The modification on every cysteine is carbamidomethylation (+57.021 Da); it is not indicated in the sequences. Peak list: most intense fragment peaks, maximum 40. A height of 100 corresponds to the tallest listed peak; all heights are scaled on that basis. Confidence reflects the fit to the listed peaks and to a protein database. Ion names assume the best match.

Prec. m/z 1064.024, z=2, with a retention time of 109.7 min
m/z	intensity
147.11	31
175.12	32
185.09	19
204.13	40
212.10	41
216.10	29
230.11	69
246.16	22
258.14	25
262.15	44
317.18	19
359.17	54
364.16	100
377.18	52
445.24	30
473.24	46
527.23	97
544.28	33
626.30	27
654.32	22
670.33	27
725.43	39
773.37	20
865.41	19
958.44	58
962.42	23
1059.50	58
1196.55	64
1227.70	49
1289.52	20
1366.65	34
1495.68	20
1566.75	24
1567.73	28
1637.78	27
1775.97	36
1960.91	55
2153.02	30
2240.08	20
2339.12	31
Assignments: 147.11 is y1 +K, 204.13 is y2 +G, 364.16 is y3 +C, 527.23 is y4 +Y, 626.30 is y5 +V, 773.37 is y6 +F, 958.44 is y8 +GQ, 1059.50 is y9 +T, 1196.55 is y10 +H, 1366.65 is y12 +GL, 1495.68 is y13 +E, 1566.75 is y14 +A, 1637.78 is y15 +A, 230.11 is b2 +QT, 377.18 is b3 +F, 212.10 is b2-H2O, 359.17 is b3-H2O, 473.24 is b4-NH3, 544.28 is b5-NH3
Sequences that fit:
* QTFIAAEGLHTGQFVYCGK, 99%
Modifications: only the fixed ones | Matched intensity: 59% | Backbone bonds with an ion: 15 of 18 | From protein: Large ribosomal subunit protein uL2 (G4LY29) | Residues the ladder does not order: Q1-T2, G8-L9, G12-Q13

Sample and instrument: Organism of origin: Schistosoma mansoni. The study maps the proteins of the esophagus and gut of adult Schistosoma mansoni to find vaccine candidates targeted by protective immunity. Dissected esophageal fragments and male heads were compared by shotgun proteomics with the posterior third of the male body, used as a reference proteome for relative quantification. Experimental condition: material: male head; time: adult, 45 days after mouse infection; sex: male. Proteolysis was carried out with trypsin.